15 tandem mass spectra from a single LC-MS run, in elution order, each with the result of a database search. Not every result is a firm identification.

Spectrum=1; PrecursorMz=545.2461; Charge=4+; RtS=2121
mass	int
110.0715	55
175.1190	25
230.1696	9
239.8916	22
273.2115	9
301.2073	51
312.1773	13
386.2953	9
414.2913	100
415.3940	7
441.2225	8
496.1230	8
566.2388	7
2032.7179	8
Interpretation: (tmt)-ALPQNDDHY(ph)VM(ox)QEHR 0.90
Precursor error: -0.5 ppm; Backbone bonds with an ion: 5 of 14
Interpreted peaks: 414.2913 b2; 110.0715 immonium H; 301.2073 b1; 175.1190 y1; 312.1773 y2; 230.1696 cleaved tag; 273.2115 a1; 386.2953 a2; 496.1230 int DHY(ph); 441.2225 y3

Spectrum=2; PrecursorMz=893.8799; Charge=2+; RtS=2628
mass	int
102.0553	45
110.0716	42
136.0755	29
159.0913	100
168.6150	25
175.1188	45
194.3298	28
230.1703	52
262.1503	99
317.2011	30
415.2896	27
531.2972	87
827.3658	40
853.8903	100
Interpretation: (tmt)-SVDAY(ph)DSYWESR 0.90
Precursor error: +0.1 ppm; Backbone bonds with an ion: 5 of 11
Interpreted peaks: 159.0913 immonium W; 262.1503 y2; 531.2972 b3; 230.1703 cleaved tag; 102.0553 immonium E; 175.1188 y1; 827.3658 y6; 317.2011 b1; 136.0755 immonium Y

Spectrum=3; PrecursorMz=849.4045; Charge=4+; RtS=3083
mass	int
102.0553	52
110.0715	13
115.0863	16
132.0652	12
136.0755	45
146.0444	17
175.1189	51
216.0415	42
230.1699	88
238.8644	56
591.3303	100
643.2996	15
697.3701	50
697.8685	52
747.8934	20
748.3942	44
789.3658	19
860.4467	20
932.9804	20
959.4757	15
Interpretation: (tmt)-SQSEYK(tmt)PDTPQSGLEY(ph)SGIQELEDR 0.85
Precursor error: -3.8 ppm; Backbone bonds with an ion: 7 of 24
Interpreted peaks: 591.3303 b6(2+); 230.1699 cleaved tag; 697.8685 b8(2+) M+1; 102.0553 immonium E; 175.1189 y1; 697.3701 b8(2+); 136.0755 immonium Y; 216.0415 immonium Y(ph); 860.4467 b11(2+); 747.8934 b9(2+); 789.3658 y6; 959.4757 y8; 643.2996 y5-H2O

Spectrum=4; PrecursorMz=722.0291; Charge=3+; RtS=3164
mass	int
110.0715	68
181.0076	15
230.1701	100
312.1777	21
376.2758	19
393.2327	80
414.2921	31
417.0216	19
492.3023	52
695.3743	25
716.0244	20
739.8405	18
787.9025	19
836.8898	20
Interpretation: (tmt)-YVPPSSTDRSPY(ph)EK(tmt) 0.55 or (tmt)-YVPPSSTDRS(ph)PYEK(tmt) 0.15 or (tmt)-YVPPSS(ph)TDRSPYEK(tmt) 0.05 or (tmt)-YVPPS(ph)STDRSPYEK(tmt) 0.05
Same sequence; the site is what is uncertain.
Interpreted peaks (top candidate): 230.1701 cleaved tag; 393.2327 b1; 492.3023 b2; 836.8898 y12(2+); 716.0244 prec-H2O(3+); 376.2758 y1; 739.8405 y10(2+)

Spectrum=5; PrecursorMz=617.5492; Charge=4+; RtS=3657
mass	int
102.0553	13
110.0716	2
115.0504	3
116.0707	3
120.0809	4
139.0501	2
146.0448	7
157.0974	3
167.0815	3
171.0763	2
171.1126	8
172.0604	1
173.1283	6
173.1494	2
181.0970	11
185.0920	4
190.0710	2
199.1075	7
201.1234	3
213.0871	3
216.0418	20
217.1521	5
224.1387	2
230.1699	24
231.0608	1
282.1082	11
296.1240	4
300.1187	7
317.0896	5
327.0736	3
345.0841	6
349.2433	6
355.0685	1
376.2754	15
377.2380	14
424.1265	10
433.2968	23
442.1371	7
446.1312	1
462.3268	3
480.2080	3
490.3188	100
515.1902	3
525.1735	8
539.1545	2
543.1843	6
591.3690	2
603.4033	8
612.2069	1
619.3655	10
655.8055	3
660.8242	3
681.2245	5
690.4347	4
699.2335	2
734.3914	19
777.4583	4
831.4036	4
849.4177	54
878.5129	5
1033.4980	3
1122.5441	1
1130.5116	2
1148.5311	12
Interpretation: (tmt)-FLEDDPSDPTY(ph)TSSLGGK(tmt) 0.55 or (tmt)-FLEDDPSDPT(ph)YTSSLGGK(tmt) 0.45
Same sequence; the site is what is uncertain.
Interpreted peaks (top candidate): 490.3188 b2; 849.4177 b5; 230.1699 cleaved tag; 433.2968 y2; 216.0418 immonium Y(ph); 734.3914 b4; 376.2754 y1; 377.2380 b1; 102.0553 immonium E; 1148.5311 b8; 282.1082 int DPS-H2O; 181.0970 int PT-H2O; 619.3655 b3; 424.1265 int PTY(ph)-H2O; 171.1126 int LG; 603.4033 y4; 442.1371 int PTY(ph); 300.1187 int DPS; 199.1075 int PT; 349.2433 a1; 173.1283 int SL-CO; 345.0841 int TY(ph); 543.1843 int PTY(ph)T; 878.5129 y7; 217.1521 y2(2+); 317.0896 int TY(ph)-CO; 831.4036 b5-H2O; 690.4347 y5; 777.4583 y6; 185.0920 int PS; 120.0809 immonium F; 167.0815 int PS-H2O; 327.0736 int TY(ph)-H2O; 157.0974 int PS-CO; 462.3268 a2; 213.0871 int DP; 201.1234 int SL; 115.0504 int GG; 1033.4980 b7; 1130.5116 b8-H2O; 591.3690 a3; 231.0608 int DD; 446.1312 int TY(ph)T

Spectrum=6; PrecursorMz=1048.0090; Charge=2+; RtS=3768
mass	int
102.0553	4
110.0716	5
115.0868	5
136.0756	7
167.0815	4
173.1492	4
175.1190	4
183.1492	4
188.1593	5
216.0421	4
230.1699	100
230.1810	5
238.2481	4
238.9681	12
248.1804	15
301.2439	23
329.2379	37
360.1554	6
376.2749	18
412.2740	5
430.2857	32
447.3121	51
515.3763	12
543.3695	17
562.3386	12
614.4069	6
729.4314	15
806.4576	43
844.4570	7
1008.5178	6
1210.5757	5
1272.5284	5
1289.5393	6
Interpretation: (tmt)-VTIADDY(ph)SDPFDAK(tmt) 0.99
Precursor error: +3.4 ppm; Backbone bonds with an ion: 11 of 13
Interpreted peaks: 230.1699 cleaved tag; 447.3121 y2; 806.4576 y5; 329.2379 b1; 430.2857 b2; 301.2439 a1; 376.2749 y1; 543.3695 b3; 729.4314 b5; 562.3386 y3; 515.3763 a3; 136.0756 immonium Y; 844.4570 b6; 614.4069 b4; 1008.5178 y7; 360.1554 int DPF; 1289.5393 b9; 412.2740 b2-H2O; 216.0421 immonium Y(ph)

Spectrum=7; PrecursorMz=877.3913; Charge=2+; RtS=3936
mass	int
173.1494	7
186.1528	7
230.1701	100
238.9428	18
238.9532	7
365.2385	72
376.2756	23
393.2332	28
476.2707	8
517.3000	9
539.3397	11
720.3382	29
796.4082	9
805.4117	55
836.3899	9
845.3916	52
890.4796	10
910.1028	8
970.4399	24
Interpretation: (tmt)-YM(ox)EDSTY(ph)YK(tmt) 0.90
Precursor error: -2.5 ppm; Backbone bonds with an ion: 4 of 8
Interpreted peaks: 230.1701 cleaved tag; 365.2385 a1; 845.3916 prec-CH4SO(2+); 720.3382 b4-CH4SO; 393.2332 b1; 970.4399 y5; 376.2756 y1; 539.3397 y2; 476.2707 b2-CH4SO

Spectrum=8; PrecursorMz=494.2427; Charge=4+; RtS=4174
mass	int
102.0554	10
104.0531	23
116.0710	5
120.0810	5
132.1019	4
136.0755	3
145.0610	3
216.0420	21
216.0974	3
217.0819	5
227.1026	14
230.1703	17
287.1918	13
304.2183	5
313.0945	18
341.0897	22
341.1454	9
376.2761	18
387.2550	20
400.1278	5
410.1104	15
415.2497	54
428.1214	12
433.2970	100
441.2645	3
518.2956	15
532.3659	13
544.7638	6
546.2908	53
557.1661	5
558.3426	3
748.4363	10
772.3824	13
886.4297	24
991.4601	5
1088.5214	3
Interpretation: (tmt)-GQMPENPY(ph)SEVGK(tmt) 0.98
Precursor error: +2.3 ppm; Backbone bonds with an ion: 10 of 12
Interpreted peaks: 433.2970 y2; 415.2497 b2; 546.2908 b3; 886.4297 b6; 104.0531 immonium M; 341.0897 int PY(ph); 216.0420 immonium Y(ph); 387.2550 a2; 376.2761 y1; 313.0945 int PY(ph)-CO; 230.1703 cleaved tag; 410.1104 int PY(ph)S-H2O; 518.2956 a3; 227.1026 int PE; 772.3824 b5; 532.3659 y3; 287.1918 b1; 428.1214 int PY(ph)S; 102.0554 immonium E; 748.4363 y5; 341.1454 int PEN; 544.7638 y7(2+); 217.0819 int SE; 557.1661 int PY(ph)SE; 991.4601 y6; 1088.5214 y7; 136.0755 immonium Y

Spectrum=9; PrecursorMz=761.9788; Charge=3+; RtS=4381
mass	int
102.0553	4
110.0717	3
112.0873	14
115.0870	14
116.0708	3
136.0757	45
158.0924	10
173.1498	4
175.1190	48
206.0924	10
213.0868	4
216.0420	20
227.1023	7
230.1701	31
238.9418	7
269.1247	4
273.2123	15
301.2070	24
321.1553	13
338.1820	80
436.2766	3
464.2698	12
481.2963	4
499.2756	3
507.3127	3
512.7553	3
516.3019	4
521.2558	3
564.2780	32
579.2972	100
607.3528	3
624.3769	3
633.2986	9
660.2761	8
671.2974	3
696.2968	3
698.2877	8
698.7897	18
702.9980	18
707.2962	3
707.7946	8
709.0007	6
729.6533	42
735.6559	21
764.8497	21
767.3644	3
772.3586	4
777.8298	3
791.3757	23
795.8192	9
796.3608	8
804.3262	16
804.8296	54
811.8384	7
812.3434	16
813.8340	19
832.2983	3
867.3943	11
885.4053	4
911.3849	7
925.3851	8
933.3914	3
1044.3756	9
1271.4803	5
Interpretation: (tmt)-AYDPDY(ph)ERAYS(ph)PEYR 0.99
Precursor error: +0.9 ppm; Backbone bonds with an ion: 8 of 14
Interpreted peaks: 579.2972 b3; 338.1820 y2; 175.1190 y1; 136.0757 immonium Y; 564.2780 y4; 230.1701 cleaved tag; 301.2070 b1; 791.3757 b5; 216.0420 immonium Y(ph); 804.3262 y12-H3PO4(2+); 273.2123 a1; 112.0873 immonium R-NH3; 321.1553 y2-NH3; 464.2698 b2; 867.3943 y7-H3PO4; 158.0924 y1-NH3; 633.2986 y5-H3PO4; 698.2877 y10-H3PO4(2+); 660.2761 b8(2+); 796.3608 y6-H3PO4; 811.8384 b11-H3PO4(2+); 227.1023 int PE; 102.0553 immonium E; 213.0868 int DP; 436.2766 a2

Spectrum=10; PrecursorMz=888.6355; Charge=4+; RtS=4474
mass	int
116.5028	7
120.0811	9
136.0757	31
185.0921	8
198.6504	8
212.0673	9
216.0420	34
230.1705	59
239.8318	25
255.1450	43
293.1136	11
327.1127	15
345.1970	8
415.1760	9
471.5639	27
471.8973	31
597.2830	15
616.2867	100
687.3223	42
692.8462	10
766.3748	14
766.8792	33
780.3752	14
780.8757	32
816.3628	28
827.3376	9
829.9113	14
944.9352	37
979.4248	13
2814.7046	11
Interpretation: (tmt)-DHDDDNNK(tmt)FVDDVNNNY(ph)YEAPSC(cam)PR 0.85
Precursor error: -0.3 ppm; Backbone bonds with an ion: 11 of 24
Interpreted peaks: 616.2867 y5; 230.1705 cleaved tag; 255.1450 y2-NH3; 687.3223 y6; 944.9352 b12(2+); 216.0420 immonium Y(ph); 471.8973 b8(3+) M+1; 136.0757 immonium Y; 816.3628 y7; 471.5639 b8(3+); 597.2830 b3; 829.9113 b10(2+); 780.3752 b9(2+); 979.4248 y8; 293.1136 int YE; 120.0811 immonium F; 827.3376 b5; 415.1760 y3-NH3; 345.1970 b1; 185.0921 int PS

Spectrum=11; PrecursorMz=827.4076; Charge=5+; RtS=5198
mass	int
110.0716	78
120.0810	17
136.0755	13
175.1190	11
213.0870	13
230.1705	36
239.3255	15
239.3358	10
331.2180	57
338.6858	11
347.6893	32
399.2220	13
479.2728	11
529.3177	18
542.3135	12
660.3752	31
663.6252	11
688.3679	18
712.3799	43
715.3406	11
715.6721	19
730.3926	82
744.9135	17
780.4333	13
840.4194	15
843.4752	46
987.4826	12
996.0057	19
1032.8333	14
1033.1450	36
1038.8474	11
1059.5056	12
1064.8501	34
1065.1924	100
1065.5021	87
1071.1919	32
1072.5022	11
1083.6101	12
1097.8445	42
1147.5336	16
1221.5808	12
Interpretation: (tmt)-TPNSTLPPAGRPSEEPEPDY(ph)EAIQTLNREEEK(tmt) 0.80 or (tmt)-TPNSTLPPAGRPS(ph)EEPEPDYEAIQTLNREEEK(tmt) 0.10
Same sequence; the site is what is uncertain.
Interpreted peaks (top candidate): 730.3926 b5; 331.2180 b1; 843.4752 b6; 712.3799 b5-H2O; 230.1705 cleaved tag; 715.6721 y15(3+) M+1; 688.3679 y9(2+); 744.9135 y10(2+); 136.0755 immonium Y; 399.2220 int STLP; 780.4333 y11(2+); 542.3135 b3; 1072.5022 y15(2+); 715.3406 y15(3+); 479.2728 int PPAGR

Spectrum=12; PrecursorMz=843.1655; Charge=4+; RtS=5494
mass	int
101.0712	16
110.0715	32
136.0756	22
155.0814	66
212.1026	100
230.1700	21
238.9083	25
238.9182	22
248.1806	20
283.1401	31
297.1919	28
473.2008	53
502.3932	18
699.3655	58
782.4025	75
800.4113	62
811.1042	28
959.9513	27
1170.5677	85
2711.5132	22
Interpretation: (tmt)-Y(ph)ILTPGGLAEQPGQAEHQPESPLNETQR 0.60
Interpreted peaks: 212.1026 int PGG; 1170.5677 y10; 782.4025 b4-H2O; 155.0814 int PG; 800.4113 b4; 699.3655 b3; 473.2008 b1; 110.0715 immonium H; 283.1401 int QPG; 136.0756 immonium Y; 230.1700 cleaved tag; 101.0712 immonium Q

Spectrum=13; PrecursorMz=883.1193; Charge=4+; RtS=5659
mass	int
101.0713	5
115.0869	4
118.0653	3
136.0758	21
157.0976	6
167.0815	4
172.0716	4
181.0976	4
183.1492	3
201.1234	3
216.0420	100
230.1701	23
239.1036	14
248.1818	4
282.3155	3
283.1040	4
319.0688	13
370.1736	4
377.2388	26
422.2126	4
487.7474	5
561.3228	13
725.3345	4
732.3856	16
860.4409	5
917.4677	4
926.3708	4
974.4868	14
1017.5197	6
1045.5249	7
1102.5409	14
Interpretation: (tmt)-FPSGNQGGAGPSQGSGGGTGGSVYTEDNDDDLY(ph)G 0.20 or (tmt)-FPSGNQGGAGPSQGSGGGTGGSVY(ph)TEDNDDDLYG 0.15 or (tmt)-FPSGNQGGAGPSQGSGGGTGGS(ph)VYTEDNDDDLYG 0.10 or (tmt)-FPSGNQGGAGPS(ph)QGSGGGTGGSVYTEDNDDDLYG 0.10
Same sequence; the site is what is uncertain.
Interpreted peaks (top candidate): 216.0420 immonium Y(ph); 377.2388 b1; 230.1701 cleaved tag; 136.0758 immonium Y; 732.3856 b5; 1102.5409 b10; 974.4868 b8; 319.0688 y2; 561.3228 b3; 1045.5249 b9; 860.4409 b6; 101.0713 immonium Q; 917.4677 b7; 370.1736 int GPSQ; 172.0716 int GGG

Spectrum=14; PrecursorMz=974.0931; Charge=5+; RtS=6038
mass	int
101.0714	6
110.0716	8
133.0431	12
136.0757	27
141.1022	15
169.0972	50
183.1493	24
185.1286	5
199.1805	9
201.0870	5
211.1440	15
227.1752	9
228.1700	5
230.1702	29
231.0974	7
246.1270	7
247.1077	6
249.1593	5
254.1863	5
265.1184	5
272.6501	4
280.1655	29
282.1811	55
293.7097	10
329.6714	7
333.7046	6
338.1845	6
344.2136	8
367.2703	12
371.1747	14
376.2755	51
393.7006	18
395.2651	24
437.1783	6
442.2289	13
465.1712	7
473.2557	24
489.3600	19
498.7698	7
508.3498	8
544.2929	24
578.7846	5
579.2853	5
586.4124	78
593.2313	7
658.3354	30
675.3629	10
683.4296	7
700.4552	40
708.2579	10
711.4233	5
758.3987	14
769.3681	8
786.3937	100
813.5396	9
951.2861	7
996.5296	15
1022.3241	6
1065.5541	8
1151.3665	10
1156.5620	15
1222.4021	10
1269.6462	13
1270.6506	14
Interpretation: (tmt)-NEANQPLC(cam)LPALLIYTEASDYIPDDHQDY(ph)AEALINPIK(tmt) 0.35 or (tmt)-NEANQPLC(cam)LPALLIYTEASDY(ph)IPDDHQDYAEALINPIK(tmt) 0.20 or (tmt)-NEANQPLC(cam)LPALLIY(ph)TEASDYIPDDHQDYAEALINPIK(tmt) 0.20 or (tmt)-NEANQPLC(cam)LPALLIYTEAS(ph)DYIPDDHQDYAEALINPIK(tmt) 0.05
Same sequence; the site is what is uncertain.
Interpreted peaks (top candidate): 786.3937 b5; 586.4124 y3; 282.1811 int LPA; 376.2755 y1; 169.0972 int PA; 700.4552 y4; 658.3354 b4; 230.1702 cleaved tag; 136.0757 immonium Y; 544.2929 b3; 183.1493 int PL-CO; 473.2557 b2; 395.2651 int LPAL; 489.3600 y2; 996.5296 b7; 211.1440 int PL; 141.1022 int PA-CO; 1156.5620 b8; 371.1747 int PLC(cam); 758.3987 a5; 1270.6506 b9 M+1; 1269.6462 b9; 133.0431 immonium C(cam); 293.7097 y3(2+); 708.2579 int PDDHQD; 227.1752 int LL; 199.1805 int LL-CO; 813.5396 y5; 110.0716 immonium H; 508.3498 int PALLI; 769.3681 b5-NH3; 344.2136 b1; 465.1712 int PDDH; 593.2313 int PDDHQ; 231.0974 int TE; 683.4296 y4-NH3; 247.1077 int YT-H2O; 101.0714 immonium Q; 201.0870 int EA; 265.1184 int YT; 185.1286 int AL

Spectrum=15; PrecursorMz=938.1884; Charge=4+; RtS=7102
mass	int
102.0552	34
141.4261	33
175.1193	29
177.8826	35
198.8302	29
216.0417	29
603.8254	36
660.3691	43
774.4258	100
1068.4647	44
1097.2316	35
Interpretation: (tmt)-EDK(tmt)NNFLIDTASESEY(ph)STVEEC(cam)FQSLR 0.45
Interpreted peaks: 774.4258 b9(2+); 1068.4647 y8; 660.3691 b7(2+); 603.8254 b6(2+); 102.0552 immonium E; 216.0417 immonium Y(ph); 175.1193 y1

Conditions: Taxonomy: Homo sapiens. Experimental condition: material: epithelial cells; health: HER2-positive breast cancer; extract: phosphotyrosine immunoprecipitation and IMAC phosphopeptide enrichment. The protein sample was treated with trypsin for digestion. The peptide ions were fragmented by HCD; the mass spectrometer was Q Exactive.